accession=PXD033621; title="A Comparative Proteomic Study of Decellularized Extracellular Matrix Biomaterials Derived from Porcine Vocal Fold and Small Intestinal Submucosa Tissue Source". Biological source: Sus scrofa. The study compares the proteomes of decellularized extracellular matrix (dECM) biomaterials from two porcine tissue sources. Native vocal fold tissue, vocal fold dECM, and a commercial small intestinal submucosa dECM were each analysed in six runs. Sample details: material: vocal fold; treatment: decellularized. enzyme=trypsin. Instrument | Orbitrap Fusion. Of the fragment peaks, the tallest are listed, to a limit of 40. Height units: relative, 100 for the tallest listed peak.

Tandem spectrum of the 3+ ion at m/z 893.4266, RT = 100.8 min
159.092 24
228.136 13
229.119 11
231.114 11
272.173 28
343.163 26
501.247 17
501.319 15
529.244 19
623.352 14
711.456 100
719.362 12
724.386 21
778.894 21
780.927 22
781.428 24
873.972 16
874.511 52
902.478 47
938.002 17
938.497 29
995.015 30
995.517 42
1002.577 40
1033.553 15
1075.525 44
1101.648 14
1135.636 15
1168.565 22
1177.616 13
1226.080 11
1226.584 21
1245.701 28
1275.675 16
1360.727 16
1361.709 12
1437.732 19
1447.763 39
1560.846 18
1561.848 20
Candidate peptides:
* GGLDWC[Carboxymethyl]NAGWLSDGSVQYPITKPR (prob. 99%)
Theoretical neutral mass: 2677.2595 Da | Precursor error: -0.6 ppm | Intensity explained: 81% | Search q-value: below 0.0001 | Source protein: Hyaluronan and proteoglycan link protein 1 (HAPLN1, P10859) | Residues: 200-223 | Protein's organism: Sus scrofa | Measured neutral mass: 2677.258 Da | Residues whose order the peaks leave open: G1-L3, G14-S15, Q17-Y18, P19-I20, T21-K22, P23-R24
Identified fragments:
159.092 24 Imm-W
228.136 13 b(3)
229.119 11 internal-LD
231.114 11 ?
272.173 28 y(2)
343.163 26 b(4)
501.247 17 a(5)
501.319 15 y(4)
529.244 19 b(5)
623.352 14 y(11)++
711.456 100 y(6)
719.362 12 ?
724.386 21 y(13)++
778.894 21 ?
780.927 22 y(14)++
781.428 24 y(14)++ 13C
873.972 16 y(15)++
874.511 52 ?
902.478 47 y(16)++
938.002 17 y(17)++
938.497 29 y(17)++ 13C
995.015 30 y(18)++
995.517 42 y(18)++ 13C
1002.577 40 y(8)
1033.553 15 ?
1075.525 44 y(19)++
1101.648 14 y(9)
1135.636 15 ?
1168.565 22 y(20)++
1177.616 13 ?
1226.080 11 y(21)++
1226.584 21 y(21)++ 13C
1245.701 28 y(11)
1275.675 16 ?
1360.727 16 y(12)
1361.709 12 ?
1437.732 19 ?
1447.763 39 y(13)
1560.846 18 y(14)
1561.848 20 y(14) 13C